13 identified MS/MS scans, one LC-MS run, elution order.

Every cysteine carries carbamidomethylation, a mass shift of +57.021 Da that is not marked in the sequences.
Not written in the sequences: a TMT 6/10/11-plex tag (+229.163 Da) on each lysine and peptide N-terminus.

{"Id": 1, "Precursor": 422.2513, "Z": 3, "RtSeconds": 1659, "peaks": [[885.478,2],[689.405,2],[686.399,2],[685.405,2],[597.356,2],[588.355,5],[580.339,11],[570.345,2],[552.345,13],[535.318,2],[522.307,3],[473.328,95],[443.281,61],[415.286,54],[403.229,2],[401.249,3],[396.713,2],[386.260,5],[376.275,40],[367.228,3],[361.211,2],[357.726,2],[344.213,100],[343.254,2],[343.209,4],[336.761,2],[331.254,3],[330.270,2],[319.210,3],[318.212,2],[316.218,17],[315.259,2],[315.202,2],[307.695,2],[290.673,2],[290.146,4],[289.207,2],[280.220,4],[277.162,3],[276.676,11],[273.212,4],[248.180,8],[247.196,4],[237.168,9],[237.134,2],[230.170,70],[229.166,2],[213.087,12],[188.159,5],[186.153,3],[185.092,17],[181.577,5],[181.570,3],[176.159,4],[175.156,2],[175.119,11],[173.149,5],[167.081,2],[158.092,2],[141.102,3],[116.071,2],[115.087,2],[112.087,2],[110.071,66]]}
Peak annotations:
376.275 y1 +K
473.328 y2 +P
237.168 y2^2+
588.355 y3 +D
685.405 y4 +P
343.209 y4^2+
344.213 b1 +N
443.281 b2 +V
580.339 b3 +H
290.673 b3^2+
396.713 b5^2+ +PD
570.345 y3-H2O
316.218 a1
415.286 a2
552.345 a3
185.092 internal PD-CO
213.087 internal PD
237.134 internal VH
110.071 imm(H)
230.170 intact tag
Best match: NVHPDPK
How sure: very high, 99%
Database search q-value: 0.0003

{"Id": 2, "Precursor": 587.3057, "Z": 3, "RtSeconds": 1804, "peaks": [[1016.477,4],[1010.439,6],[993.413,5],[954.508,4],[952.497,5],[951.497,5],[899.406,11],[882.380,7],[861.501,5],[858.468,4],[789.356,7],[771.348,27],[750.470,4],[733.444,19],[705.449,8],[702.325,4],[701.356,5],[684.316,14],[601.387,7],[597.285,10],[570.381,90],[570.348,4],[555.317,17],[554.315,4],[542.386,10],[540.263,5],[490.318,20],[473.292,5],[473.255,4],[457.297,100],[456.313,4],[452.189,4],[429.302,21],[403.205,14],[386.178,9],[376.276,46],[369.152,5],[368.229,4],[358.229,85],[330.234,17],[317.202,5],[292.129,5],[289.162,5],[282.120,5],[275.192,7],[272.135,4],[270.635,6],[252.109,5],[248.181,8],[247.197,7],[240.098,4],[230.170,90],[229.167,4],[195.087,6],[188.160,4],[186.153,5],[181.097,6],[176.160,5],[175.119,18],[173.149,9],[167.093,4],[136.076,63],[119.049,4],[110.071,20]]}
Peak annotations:
175.119 y1 +R
289.162 y2 +N
403.205 y3 +N
540.263 y4 +H
270.635 y4^2+
597.285 y5 +G
684.316 y6 +S
771.348 y7 +S
386.178 y7^2+
899.406 y8 +Q
358.229 b1 +Q
457.297 b2 +V
570.381 b3 +L
733.444 b4 +Y
861.501 b5 +Q
272.135 y2-NH3
882.380 y8-NH3
1010.439 y9-NH3
330.234 a1
429.302 a2
542.386 a3
705.449 a4
167.093 internal GH-CO
195.087 internal GH
252.109 internal HN
282.120 internal SGH
292.129 internal YQ
369.152 internal SSGH
110.071 imm(H)
136.076 imm(Y)
230.170 intact tag
Best match: QVLYQQSSGHNNR
How sure: very high, 99%
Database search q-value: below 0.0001

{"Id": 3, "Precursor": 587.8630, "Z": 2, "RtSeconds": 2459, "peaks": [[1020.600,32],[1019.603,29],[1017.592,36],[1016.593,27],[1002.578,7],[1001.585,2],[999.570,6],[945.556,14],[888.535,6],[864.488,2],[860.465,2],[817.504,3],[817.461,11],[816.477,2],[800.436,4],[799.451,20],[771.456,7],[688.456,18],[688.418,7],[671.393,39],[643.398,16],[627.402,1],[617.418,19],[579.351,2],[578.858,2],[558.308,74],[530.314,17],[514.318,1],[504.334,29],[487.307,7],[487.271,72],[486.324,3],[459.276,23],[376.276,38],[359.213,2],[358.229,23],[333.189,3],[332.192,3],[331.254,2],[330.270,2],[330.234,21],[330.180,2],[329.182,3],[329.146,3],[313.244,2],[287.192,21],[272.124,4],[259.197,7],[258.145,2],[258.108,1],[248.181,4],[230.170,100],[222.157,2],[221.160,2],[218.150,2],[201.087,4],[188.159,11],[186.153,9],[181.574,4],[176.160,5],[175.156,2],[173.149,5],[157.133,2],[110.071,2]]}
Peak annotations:
376.276 y1 +K
504.334 y2 +Q
617.418 y3 +L
688.456 y4 +A
817.504 y5 +E
888.535 y6 +A
287.192 b1 +G
358.229 b2 +A
487.271 b3 +E
558.308 b4 +A
671.393 b5 +L
799.451 b6 +Q
486.324 y2-H2O
487.307 y2-NH3
259.197 a1
330.234 a2
459.276 a3
530.314 a4
643.398 a5
771.456 a6
578.858 precursor-H2O^2+
579.351 precursor-NH3^2+
201.087 internal AE
272.124 internal AEA
230.170 intact tag
Best match: GAEALQK
How sure: very high, 99%
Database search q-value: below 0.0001

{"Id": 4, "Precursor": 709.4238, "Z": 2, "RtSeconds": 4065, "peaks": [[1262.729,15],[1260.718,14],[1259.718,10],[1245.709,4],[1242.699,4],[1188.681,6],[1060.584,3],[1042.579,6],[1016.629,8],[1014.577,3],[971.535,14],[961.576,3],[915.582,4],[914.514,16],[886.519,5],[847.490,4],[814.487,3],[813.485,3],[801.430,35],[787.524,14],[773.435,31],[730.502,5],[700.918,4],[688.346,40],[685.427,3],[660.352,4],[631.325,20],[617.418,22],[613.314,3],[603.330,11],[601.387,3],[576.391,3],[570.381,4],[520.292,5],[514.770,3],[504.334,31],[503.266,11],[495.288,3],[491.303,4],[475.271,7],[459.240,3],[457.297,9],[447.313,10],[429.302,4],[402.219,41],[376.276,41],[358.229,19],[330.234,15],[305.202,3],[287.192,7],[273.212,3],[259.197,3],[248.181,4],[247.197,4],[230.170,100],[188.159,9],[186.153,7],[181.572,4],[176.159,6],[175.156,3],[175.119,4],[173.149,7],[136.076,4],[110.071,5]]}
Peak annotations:
376.276 y1 +K
447.313 y2 +A
504.334 y3 +G
617.418 y4 +L
730.502 y5 +L
787.524 y6 +G
915.582 y7 +Q
1016.629 y8 +T
287.192 b1 +G
402.219 b2 +D
503.266 b3 +T
631.325 b4 +Q
688.346 b5 +G
801.430 b6 +L
914.514 b7 +L
971.535 b8 +G
1042.579 b9 +A
429.302 y2-H2O
613.314 b4-H2O
259.197 a1
475.271 a3
603.330 a4
660.352 a5
773.435 a6
886.519 a7
1014.577 a9
230.170 intact tag
Best match: GDTQGLLGAK
How sure: very high, 99%
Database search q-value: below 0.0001

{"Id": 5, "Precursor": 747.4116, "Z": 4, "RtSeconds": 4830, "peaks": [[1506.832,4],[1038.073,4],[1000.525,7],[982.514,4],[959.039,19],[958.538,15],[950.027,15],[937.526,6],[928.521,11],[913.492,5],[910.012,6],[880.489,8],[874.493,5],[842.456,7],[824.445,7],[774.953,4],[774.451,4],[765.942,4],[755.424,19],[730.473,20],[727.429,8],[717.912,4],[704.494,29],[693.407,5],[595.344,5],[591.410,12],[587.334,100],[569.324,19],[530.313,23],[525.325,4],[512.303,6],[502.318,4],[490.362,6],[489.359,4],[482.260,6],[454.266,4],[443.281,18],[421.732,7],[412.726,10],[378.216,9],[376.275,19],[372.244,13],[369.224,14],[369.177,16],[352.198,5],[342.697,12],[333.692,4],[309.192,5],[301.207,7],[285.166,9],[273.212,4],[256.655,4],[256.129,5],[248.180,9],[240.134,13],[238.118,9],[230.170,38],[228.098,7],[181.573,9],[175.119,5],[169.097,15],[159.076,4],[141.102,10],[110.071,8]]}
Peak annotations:
175.119 y1 +R
369.224 y3 +PP
525.325 y4 +R
717.912 y12^2+
774.451 y13^2+ +I
874.493 y15^2+ +AE
910.012 y16^2+ +A
958.538 y17^2+ +P
301.207 b1 +A
372.244 b2 +A
443.281 b3 +A
530.313 b4 +S
587.334 b5 +G
755.424 b7 +PA
842.456 b8 +S
913.492 b9 +A
1000.525 b10 +S
352.198 y3-NH3
765.942 y13-NH3^2+
950.027 y17-NH3^2+
512.303 b4-H2O
569.324 b5-H2O
824.445 b8-H2O
982.514 b10-H2O
273.212 a1
502.318 a4
727.429 a7
141.102 internal PA-CO
159.076 internal AS
169.097 internal PA
238.118 internal PAS-H2O
240.134 internal APA
256.129 internal PAS
369.177 internal PAAE
482.260 internal PAAEI
595.344 internal PAAEIL
230.170 intact tag
774.953 y13^2+ isotope
959.039 y17^2+ isotope
Best match: AAASGPASASAPAAEILLTPAREERPPR
How sure: very high, 99%
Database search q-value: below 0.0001

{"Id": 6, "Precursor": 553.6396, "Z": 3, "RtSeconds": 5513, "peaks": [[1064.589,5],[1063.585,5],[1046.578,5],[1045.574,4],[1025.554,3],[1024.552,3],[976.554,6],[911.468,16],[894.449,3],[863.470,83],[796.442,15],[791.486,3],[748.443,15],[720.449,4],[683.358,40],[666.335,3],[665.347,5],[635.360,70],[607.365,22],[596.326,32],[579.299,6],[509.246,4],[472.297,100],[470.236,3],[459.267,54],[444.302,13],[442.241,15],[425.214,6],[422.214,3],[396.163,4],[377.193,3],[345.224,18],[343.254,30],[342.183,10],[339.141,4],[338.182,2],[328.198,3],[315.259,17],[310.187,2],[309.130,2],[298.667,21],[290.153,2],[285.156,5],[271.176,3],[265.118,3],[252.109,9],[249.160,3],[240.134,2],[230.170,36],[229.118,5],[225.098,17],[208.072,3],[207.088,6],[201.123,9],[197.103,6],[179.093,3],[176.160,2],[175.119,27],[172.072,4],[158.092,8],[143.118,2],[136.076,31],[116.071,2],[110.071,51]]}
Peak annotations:
175.119 y1 +R
345.224 y3 +GL
459.267 y4 +N
596.326 y5 +H
298.667 y5^2+
683.358 y6 +S
342.183 y6^2+
796.442 y7 +L
911.468 y8 +D
1024.552 y9 +L
343.254 b1 +I
472.297 b2 +E
635.360 b3 +Y
748.443 b4 +L
863.470 b5 +D
976.554 b6 +L
1063.585 b7 +S
158.092 y1-NH3
271.176 y2-NH3
328.198 y3-NH3
442.241 y4-NH3
579.299 y5-NH3
290.153 y5-NH3^2+
665.347 y6-H2O
666.335 y6-NH3
894.449 y8-NH3
1045.574 b7-H2O
315.259 a1
444.302 a2
607.365 a3
720.449 a4
172.072 internal NG
197.103 internal SH-CO
201.123 internal LS
207.088 internal SH-H2O
225.098 internal SH
229.118 internal LD
252.109 internal HN
285.156 internal NGL
309.130 internal HNG
338.182 internal LSH
339.141 internal SHN
396.163 internal SHNG
422.214 internal HNGL
110.071 imm(H)
136.076 imm(Y)
230.170 intact tag
1025.554 y9 isotope
1046.578 b7-H2O isotope
1064.589 b7 isotope
Best match: IEYLDLSHNGLR
How sure: very high, 99%
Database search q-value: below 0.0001

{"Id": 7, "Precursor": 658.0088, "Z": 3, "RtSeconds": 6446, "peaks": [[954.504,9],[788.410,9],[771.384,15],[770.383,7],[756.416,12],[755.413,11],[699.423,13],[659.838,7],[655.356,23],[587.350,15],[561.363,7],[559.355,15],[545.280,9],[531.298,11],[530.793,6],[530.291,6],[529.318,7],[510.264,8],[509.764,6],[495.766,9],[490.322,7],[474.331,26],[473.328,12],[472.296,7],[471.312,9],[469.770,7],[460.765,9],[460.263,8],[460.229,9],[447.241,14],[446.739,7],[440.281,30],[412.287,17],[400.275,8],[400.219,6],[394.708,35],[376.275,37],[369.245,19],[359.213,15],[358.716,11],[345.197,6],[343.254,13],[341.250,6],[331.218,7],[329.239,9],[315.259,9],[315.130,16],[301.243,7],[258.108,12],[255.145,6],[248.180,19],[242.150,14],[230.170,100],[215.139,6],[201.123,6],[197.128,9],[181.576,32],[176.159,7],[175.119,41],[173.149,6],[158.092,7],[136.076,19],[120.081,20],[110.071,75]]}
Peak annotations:
175.119 y1 +R
655.356 y5
770.383 y6 +D
954.504 y8 +AL
359.213 b1 +E
788.410 b5
394.708 b5^2+
460.229 b6^2+ +M
509.764 b7^2+ +V
545.280 b8^2+ +A
158.092 y1-NH3
771.384 b5-NH3
331.218 a1
120.081 imm(F)
136.076 imm(Y)
230.170 intact tag
Best match: ERSADMVALDGFLYR
How sure: very high, 99%
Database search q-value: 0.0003

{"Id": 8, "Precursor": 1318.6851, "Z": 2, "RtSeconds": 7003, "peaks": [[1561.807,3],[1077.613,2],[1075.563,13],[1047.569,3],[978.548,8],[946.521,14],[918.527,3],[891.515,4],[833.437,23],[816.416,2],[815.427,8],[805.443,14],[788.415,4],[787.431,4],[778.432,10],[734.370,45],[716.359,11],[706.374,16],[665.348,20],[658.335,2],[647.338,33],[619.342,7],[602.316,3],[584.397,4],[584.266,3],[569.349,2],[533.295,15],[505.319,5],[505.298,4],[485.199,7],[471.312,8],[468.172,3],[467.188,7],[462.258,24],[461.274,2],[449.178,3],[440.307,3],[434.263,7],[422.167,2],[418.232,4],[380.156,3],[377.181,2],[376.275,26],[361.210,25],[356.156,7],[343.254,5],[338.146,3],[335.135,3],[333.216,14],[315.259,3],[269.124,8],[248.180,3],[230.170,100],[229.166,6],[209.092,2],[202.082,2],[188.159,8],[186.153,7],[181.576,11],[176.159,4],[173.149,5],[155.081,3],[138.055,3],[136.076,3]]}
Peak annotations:
376.275 y1 +K
505.319 y2 +E
665.348 y3 +C
778.432 y4 +I
891.515 y5 +L
978.548 y6 +S
1077.613 y7 +V
1561.807 y12
361.210 b1 +M
462.258 b2 +T
533.295 b3 +A
647.338 b4 +N
734.370 b5 +S
833.437 b6 +V
946.521 b7 +L
1075.563 b8 +E
716.359 b5-H2O
815.427 b6-H2O
816.416 b6-NH3
333.216 a1
434.263 a2
505.298 a3
619.342 a4
706.374 a5
805.443 a6
918.527 a7
1047.569 a8
155.081 internal PG
202.082 internal NS
269.124 internal PGN
356.156 internal PGNS
485.199 internal PGNSE
584.266 internal PGNSEV
230.170 intact tag
Best match: MTANSVLEPGNSEVSLICEK
How sure: very high, 99%
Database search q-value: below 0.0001

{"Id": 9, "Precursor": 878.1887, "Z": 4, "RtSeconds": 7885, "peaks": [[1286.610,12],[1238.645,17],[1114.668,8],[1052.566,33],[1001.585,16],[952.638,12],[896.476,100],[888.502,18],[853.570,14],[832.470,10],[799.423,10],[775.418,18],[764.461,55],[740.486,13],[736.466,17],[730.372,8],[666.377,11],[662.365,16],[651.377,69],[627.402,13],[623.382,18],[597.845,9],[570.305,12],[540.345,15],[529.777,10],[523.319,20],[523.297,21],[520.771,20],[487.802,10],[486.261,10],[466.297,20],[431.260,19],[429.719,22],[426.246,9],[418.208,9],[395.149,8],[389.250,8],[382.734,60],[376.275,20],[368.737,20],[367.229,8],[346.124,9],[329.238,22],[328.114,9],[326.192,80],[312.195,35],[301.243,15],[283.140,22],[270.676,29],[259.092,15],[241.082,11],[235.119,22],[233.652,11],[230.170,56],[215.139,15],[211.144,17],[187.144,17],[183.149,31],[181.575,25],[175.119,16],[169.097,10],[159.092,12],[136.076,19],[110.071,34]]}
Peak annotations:
175.119 y1 +R
389.250 y3 +TL
662.365 y5 +CL
799.423 y6 +H
896.476 y7 +P
1052.566 y9 +GV
1238.645 y10 +W
329.238 b1 +V
466.297 b2 +H
233.652 b2^2+
523.319 b3 +G
651.377 b4 +Q
326.192 b4^2+
764.461 b5 +L
382.734 b5^2+
431.260 b6^2+ +P
487.802 b7^2+ +L
597.845 b9^2+ +YG
301.243 a1
623.382 a4
736.466 a5
183.149 internal LP-CO
187.144 internal TI-CO
211.144 internal LP
215.139 internal TI
235.119 internal PH
241.082 internal EE-H2O
259.092 internal EE
328.114 internal EES-H2O
346.124 internal EES
395.149 internal PHC
110.071 imm(H)
136.076 imm(Y)
159.092 imm(W)
230.170 intact tag
Best match: VHGQLPLYGMTIEESEEEWGVPHCLTLR
How sure: very high, 99%
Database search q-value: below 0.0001

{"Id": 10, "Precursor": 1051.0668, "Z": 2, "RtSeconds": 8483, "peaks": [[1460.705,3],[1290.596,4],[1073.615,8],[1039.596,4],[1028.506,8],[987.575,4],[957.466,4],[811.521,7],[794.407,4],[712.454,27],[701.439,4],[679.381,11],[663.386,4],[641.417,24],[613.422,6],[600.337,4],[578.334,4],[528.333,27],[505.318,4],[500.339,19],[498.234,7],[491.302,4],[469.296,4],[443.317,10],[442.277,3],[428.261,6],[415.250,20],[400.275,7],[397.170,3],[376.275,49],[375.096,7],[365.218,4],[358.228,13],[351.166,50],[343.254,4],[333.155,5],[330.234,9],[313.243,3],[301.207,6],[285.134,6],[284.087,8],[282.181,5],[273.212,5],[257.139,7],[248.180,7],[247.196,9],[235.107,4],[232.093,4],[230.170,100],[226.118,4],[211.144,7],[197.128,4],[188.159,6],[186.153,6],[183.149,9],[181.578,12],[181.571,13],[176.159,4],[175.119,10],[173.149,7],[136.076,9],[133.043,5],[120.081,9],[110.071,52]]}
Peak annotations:
376.275 y1 +K
491.302 y2 +D
578.334 y3 +S
679.381 y4 +T
794.407 y5 +D
957.466 y6 +Y
1028.506 y7 +A
1290.596 y9 +FD
1460.705 y11 +AV
358.228 b1 +Q
415.250 b2 +G
528.333 b3 +L
641.417 b4 +L
712.454 b5 +A
811.521 b6 +V
1073.615 b8 +FD
330.234 a1
500.339 a3
613.422 a4
120.081 imm(F)
136.076 imm(Y)
230.170 intact tag
Best match: QGLLAVFDAYDTSDK
How sure: very high, 99%
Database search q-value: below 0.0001

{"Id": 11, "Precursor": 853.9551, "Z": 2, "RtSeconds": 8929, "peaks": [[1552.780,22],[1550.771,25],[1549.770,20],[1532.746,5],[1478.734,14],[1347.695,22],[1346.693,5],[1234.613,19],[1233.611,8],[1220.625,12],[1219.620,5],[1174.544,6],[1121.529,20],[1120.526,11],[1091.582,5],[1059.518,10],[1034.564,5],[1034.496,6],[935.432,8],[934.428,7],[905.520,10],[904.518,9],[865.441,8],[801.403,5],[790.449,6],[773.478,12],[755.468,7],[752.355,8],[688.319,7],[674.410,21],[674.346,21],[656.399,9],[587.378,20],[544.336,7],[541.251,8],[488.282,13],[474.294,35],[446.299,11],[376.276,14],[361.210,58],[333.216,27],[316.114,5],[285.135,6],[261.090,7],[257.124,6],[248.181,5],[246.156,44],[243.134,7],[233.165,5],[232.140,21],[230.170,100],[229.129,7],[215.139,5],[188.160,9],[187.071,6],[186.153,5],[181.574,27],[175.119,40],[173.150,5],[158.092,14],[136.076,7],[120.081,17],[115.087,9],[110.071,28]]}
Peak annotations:
175.119 y1 +R
246.156 y2 +A
488.282 y4 +LE
674.346 y6 +GE
934.428 y8 +ME
1120.526 y10 +SV
1233.611 y11 +L
1346.693 y12 +L
361.210 b1 +M
474.294 b2 +L
587.378 b3 +L
674.410 b4 +S
773.478 b5 +V
904.518 b6 +M
1219.620 b9 +EGE
158.092 y1-NH3
229.129 y2-NH3
656.399 b4-H2O
755.468 b5-H2O
333.216 a1
446.299 a2
187.071 internal EG
215.139 internal EL-CO
243.134 internal EL
261.090 internal ME
316.114 internal EGE
230.170 intact tag
905.520 b6 isotope
935.432 y8 isotope
Best match: MLLSVMEGELEAR
How sure: very high, 99%
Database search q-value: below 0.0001

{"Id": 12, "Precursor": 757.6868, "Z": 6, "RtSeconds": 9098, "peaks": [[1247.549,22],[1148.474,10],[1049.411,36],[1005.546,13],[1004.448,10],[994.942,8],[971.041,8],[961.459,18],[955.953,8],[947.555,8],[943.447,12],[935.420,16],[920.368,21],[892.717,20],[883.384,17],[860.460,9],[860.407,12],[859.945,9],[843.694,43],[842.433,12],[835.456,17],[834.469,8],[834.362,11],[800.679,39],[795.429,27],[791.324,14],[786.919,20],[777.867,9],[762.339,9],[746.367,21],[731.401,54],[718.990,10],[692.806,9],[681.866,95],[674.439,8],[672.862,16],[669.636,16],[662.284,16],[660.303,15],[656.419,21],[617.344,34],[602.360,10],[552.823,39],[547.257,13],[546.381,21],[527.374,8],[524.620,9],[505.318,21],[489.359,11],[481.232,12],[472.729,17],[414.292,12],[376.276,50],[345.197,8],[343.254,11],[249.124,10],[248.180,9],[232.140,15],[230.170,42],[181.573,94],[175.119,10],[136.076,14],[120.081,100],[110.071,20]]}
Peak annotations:
376.276 y1 +K
505.318 y2 +E
835.456 y5 +GCI
552.823 y7^2+ +IR
617.344 y8^2+ +E
681.866 y9^2+ +E
731.401 y10^2+ +V
795.429 y11^2+ +Q
859.945 y12^2+ +E
345.197 b1 +D
547.257 b3 +SD
662.284 b4 +D
791.324 b5 +E
920.368 b6 +E
1049.411 b7 +E
1148.474 b8 +V
1247.549 b9 +V
692.806 b10^2+ +H
935.420 b14^2+
669.636 b15^3+ +H
762.339 b17^3+ +FM
800.679 b18^3+ +D
843.694 b19^3+ +E
892.717 b20^3+ +F
672.862 y9-H2O^2+
786.919 y11-NH3^2+
994.942 b15-H2O^2+
110.071 imm(H)
120.081 imm(F)
230.170 intact tag
Best match: DSDDEEEVVHVDRDHFMDEFFEQVEEIRGCIEK
How sure: very high, 99%
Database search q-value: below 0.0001

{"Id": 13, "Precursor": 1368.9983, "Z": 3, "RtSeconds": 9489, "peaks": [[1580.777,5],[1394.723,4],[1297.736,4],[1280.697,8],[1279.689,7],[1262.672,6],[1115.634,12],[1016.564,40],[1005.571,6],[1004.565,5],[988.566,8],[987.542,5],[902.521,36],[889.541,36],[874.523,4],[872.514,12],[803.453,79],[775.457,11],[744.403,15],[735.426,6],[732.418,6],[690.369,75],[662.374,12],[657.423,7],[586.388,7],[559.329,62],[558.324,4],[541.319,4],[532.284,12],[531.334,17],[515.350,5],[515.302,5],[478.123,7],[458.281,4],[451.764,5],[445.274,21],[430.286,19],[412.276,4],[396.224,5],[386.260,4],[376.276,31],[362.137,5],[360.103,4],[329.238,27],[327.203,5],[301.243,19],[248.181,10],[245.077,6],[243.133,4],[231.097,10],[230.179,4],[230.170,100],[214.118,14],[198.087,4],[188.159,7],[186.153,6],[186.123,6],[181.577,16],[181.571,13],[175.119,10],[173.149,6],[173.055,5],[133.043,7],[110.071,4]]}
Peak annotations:
376.276 y1 +K
889.541 y7
445.274 y7^2+
1004.565 y8 +D
1279.689 y10 +QF
1394.723 y11 +D
1580.777 y13 +GE
329.238 b1 +V
430.286 b2 +T
559.329 b3 +E
690.369 b4 +M
803.453 b5 +L
902.521 b6 +V
1016.564 b7 +N
1115.634 b8 +V
515.350 y2-NH3
586.388 y3-NH3
657.423 y4-NH3
872.514 y7-NH3
987.542 y8-NH3
1262.672 y10-NH3
412.276 b2-H2O
541.319 b3-H2O
1297.736 b10-H2O
301.243 a1
531.334 a3
662.374 a4
775.457 a5
874.523 a6
988.566 a7
173.055 internal DG
186.123 internal VN-CO
214.118 internal VN
231.097 internal TE
243.133 internal EL
245.077 internal DE
327.203 internal LVN
360.103 internal DDE
362.137 internal TEM
478.123 internal CSDD
133.043 imm(C(cam))
230.170 intact tag
1005.571 y8 isotope
1280.697 y10 isotope
Best match: VTEMLVNVLSICSDDELM(ox)TEGEDQFDGSAAARK
How sure: high, 90%
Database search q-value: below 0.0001

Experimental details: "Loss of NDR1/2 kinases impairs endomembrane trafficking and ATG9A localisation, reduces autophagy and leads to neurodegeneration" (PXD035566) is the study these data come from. Sample: Mus musculus. The study asks how loss of the kinases NDR1 and NDR2 in neurons affects brain proteostasis, endocytosis and autophagy. Hippocampi from five neuron-specific Ndr1/2 double knockout mice and five control littermates at postnatal day 20 were TMT 10-plex labelled and analysed for total proteome and phosphoproteome. Only two runs are deposited: one high-pH fraction of the total proteome acquired with two fragmentation methods. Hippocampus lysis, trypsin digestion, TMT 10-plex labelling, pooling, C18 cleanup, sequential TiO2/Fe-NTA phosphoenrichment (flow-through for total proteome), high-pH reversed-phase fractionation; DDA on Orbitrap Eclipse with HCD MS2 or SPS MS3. Recorded for this sample: strain: C57BL/6J background; material: hippocampus; time: postnatal day 20; extract: total proteome (phospho-enrichment flow-through), high-pH reversed-phase fraction; tmt mix: 5 control and 5 Ndr1/2 double knockout hippocampi; fraction: high-pH fraction 4. The protein sample was treated with trypsin for digestion. How were the spectra acquired? On Orbitrap Eclipse, using HCD.